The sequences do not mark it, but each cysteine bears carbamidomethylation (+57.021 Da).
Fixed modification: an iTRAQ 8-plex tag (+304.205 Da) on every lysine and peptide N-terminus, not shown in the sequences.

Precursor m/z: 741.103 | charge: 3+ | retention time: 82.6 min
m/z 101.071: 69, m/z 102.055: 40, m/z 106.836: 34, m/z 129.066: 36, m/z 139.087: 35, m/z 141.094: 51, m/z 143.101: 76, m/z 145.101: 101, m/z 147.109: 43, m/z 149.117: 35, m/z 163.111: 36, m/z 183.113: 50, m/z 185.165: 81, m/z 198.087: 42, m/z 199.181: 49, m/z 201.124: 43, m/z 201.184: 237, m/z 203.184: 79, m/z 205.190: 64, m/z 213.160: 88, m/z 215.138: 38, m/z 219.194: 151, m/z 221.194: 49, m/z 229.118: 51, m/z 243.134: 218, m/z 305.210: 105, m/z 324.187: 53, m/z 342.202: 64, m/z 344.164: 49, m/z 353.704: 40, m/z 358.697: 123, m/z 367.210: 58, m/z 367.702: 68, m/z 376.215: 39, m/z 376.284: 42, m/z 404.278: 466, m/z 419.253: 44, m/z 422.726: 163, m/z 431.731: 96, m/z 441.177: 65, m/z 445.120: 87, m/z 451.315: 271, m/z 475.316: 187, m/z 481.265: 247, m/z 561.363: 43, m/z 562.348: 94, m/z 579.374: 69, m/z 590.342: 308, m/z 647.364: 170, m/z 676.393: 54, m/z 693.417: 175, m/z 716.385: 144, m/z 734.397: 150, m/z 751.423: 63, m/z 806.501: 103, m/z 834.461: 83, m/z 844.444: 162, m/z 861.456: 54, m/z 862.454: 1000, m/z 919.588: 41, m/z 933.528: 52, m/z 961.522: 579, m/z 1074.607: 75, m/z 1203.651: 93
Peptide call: VADGSQVLEVLLNQK, probability 99%
Molecular formula: C84[13C]14H169N25[15N]2O30
Calculated mass: 2220.2939 Da
Matched intensity: 69%
Order taken from the database: none
Marked peaks: 451.32 = y1 | 579.37 = y2 | 693.42 = y3 | 806.50 = y4 | 919.59 = y5 | 404.28 = b1 | 475.32 = b2 | 590.34 = b3 | 647.36 = b4 | 734.40 = b5 | 862.45 = b6 | 961.52 = b7 | 1074.61 = b8 | 1203.65 = b9 | 561.36 = y2-H2O | 676.39 = y3-NH3 | 716.39 = b5-H2O | 844.44 = b6-H2O | 376.28 = a1 | 562.35 = a3 | 834.46 = a6 | 933.53 = a7 | 185.17 = internal VL-CO | 201.12 = internal EV-CO | 213.16 = internal VL | 215.14 = internal LE-CO | 229.12 = internal EV | 243.13 = internal LE | 324.19 = internal VLE-H2O | 342.20 = internal VLE | 101.07 = immonium Q | 102.06 = immonium E | 305.21 = whole tag

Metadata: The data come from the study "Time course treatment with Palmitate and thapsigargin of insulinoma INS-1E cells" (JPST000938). The biological material was derived from Rattus rattus. Experimental condition: material: INS-1E insulinoma cells; strain: INS-1E. Proteolysis: trypsin. Note that the data were acquired on LTQ Orbitrap Velos with HCD fragmentation.